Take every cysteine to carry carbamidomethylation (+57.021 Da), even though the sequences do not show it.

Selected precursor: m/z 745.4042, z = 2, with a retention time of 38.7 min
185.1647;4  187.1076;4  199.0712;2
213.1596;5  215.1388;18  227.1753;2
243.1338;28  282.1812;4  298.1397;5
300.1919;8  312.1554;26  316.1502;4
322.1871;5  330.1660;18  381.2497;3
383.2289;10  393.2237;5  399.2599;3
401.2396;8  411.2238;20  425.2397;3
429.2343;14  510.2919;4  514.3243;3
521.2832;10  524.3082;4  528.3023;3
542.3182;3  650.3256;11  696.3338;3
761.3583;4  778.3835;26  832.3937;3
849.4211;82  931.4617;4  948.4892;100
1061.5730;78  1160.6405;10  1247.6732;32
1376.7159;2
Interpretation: LESVIVAQEQAFR [confident, 99%]
Mods: none
Monoisotopic mass: 1488.7936 Da
Share of listed intensity explained: 95%
Bond coverage: 11 of 12
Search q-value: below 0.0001
Protein: MICOS complex subunit MIC60 (CTHT_0073820, G0SHY5)
Organism: Chaetomium thermophilum
Neutral mass: 1488.794 Da
Peak labels: 948.4892 -> y8, 849.4211 -> y7, 1061.5730 -> y9, 1247.6732 -> y11, 243.1338 -> b2, 778.3835 -> y6, 312.1554 -> b3-H2O, 411.2238 -> b4-H2O, 215.1388 -> a2, 330.1660 -> b3, 429.2343 -> b4, 650.3256 -> y5, 521.2832 -> y4, 1160.6405 -> y10, 401.2396 -> a4, 300.1919 -> internal-SVI, 393.2237 -> y3, 213.1596 -> internal-VI, 298.1397 -> internal-ESV-H2O, 322.1871 -> y2, 187.1076 -> internal-SV, 185.1647 -> internal-VI-CO, 316.1502 -> internal-ESV, 524.3082 -> b5-H2O, 282.1812 -> internal-SVI-H2O, 761.3583 -> y6-NH3, 931.4617 -> y8-NH3, 542.3182 -> b5, 514.3243 -> a5, 399.2599 -> internal-SVIV, 832.3937 -> y7-NH3, 1376.7159 -> y12

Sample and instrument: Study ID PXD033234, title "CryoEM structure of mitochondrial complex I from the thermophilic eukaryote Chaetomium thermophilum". This sample is of Thermochaetoides thermophila origin. Recorded for this sample: material: purified mitochondrial complex I. Peptides were produced with trypsin as the protease. Measured on Orbitrap Fusion Lumos (HCD).